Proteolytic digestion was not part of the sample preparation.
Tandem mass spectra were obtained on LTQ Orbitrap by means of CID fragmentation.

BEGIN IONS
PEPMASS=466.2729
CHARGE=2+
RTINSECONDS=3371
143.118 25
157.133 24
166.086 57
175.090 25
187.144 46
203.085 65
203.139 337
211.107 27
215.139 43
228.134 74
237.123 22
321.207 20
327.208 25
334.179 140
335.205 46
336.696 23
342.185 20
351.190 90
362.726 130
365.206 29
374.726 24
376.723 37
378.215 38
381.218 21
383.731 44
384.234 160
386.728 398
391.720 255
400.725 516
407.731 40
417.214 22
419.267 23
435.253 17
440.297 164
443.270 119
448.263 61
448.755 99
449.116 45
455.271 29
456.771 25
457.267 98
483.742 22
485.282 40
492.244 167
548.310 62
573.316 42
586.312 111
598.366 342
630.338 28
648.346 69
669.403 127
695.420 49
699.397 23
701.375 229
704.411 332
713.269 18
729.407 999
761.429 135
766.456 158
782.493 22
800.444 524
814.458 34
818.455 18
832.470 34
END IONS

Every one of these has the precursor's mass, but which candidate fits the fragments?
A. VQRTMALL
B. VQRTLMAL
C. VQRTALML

B fits best. Count the b and y ions that match: 8 for A, 13 for B and 10 for C.

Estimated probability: 99%
Peak identities:
729.407 b6
800.444 b7
400.725 b7(2+)
598.366 b5
203.139 y2
704.411 y6
391.720 b7-H2O(2+)
384.234 b3
334.179 y3
457.267 prec-H2O(2+)
228.134 b2
203.085 internal MA
548.310 y5
187.144 internal TL-CO
215.139 internal TL
485.282 b4
407.731 y7-H2O(2+)
832.470 y7
814.458 y7-H2O
365.206 b6(2+)
211.107 b2-NH3
175.090 internal MA-CO
417.214 internal TLMA